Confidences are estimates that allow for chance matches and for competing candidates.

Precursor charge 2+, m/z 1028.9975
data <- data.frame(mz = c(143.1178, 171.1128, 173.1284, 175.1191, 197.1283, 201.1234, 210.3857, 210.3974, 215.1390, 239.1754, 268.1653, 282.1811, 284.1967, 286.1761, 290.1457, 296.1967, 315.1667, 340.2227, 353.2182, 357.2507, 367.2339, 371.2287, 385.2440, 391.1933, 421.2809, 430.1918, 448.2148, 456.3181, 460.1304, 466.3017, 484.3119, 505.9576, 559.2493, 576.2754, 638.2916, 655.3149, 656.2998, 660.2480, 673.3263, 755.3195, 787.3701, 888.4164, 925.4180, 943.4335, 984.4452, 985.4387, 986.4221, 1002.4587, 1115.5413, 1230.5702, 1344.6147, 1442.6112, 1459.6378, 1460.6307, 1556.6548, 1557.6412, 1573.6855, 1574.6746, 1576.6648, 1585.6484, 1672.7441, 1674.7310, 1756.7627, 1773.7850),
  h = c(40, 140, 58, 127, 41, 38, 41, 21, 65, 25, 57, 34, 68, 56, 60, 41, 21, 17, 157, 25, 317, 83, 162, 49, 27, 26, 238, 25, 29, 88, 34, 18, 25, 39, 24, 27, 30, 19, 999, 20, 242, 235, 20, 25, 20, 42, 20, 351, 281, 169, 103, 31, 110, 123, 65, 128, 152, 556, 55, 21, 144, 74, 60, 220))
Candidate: VAITVNDNDLNTNPQGTDR
Match confidence: very strong, 99%
Modifications: none
Chemical formula: C83H137N27O34
Protein match: Uncharacterized protein (NVIE_016740, A0A060HS03)
Location: 849-867
Organism: Nitrososphaera viennensis
Order not shown by the fragments: V1-A2
Assignments: a2 = 143.1178, b2 = 171.1128, int(TV-CO) = 173.1284, y1 = 175.1191, int(IT-H2O) = 197.1283, int(TV) = 201.1234, int(IT) = 215.1390, int(AIT-H2O) = 268.1653, b3 = 284.1967, int(AIT) = 286.1761, y2 = 290.1457, int(TVN) = 315.1667, a4 = 357.2507, b4-H2O = 367.2339, b4 = 385.2440, y3 = 391.1933, int(TVND) = 430.1918, y4 = 448.2148, a5 = 456.3181, b5-H2O = 466.3017, b5 = 484.3119, y5-NH3 = 559.2493, y5 = 576.2754, y6-H2O = 655.3149, y6-NH3 = 656.2998, y6 = 673.3263, y7 = 787.3701, y8 = 888.4164, b9-NH3 = 925.4180, y9-H2O = 984.4452, y9-NH3 = 985.4387, y9 = 1002.4587, y10 = 1115.5413, y11 = 1230.5702, y12 = 1344.6147, y13-NH3 = 1442.6112, y13 = 1459.6378, y13 isotope = 1460.6307, y14-NH3 = 1556.6548, y14 = 1573.6855, y15 = 1672.7441, y16-NH3 = 1756.7627, y16 = 1773.7850

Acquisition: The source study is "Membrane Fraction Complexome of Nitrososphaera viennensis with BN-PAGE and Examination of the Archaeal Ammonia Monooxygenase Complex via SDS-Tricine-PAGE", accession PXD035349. The sample derives from Nitrososphaera viennensis EN76. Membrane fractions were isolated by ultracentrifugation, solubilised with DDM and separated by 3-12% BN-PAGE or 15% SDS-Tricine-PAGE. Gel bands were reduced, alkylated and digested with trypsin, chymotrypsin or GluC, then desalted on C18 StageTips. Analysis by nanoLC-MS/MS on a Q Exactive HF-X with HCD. Sample conditions: strain: EN76; material: membrane fraction; medium: freshwater medium with ammonium chloride and pyruvate; setting: continuous bioreactor culture; extract: n-dodecyl-beta-D-maltoside solubilised membrane proteins, gel bands. Proteolysis was carried out with trypsin. Peaks come from MaxQuant's processed lists, in which most multiply charged fragments are given as 1+.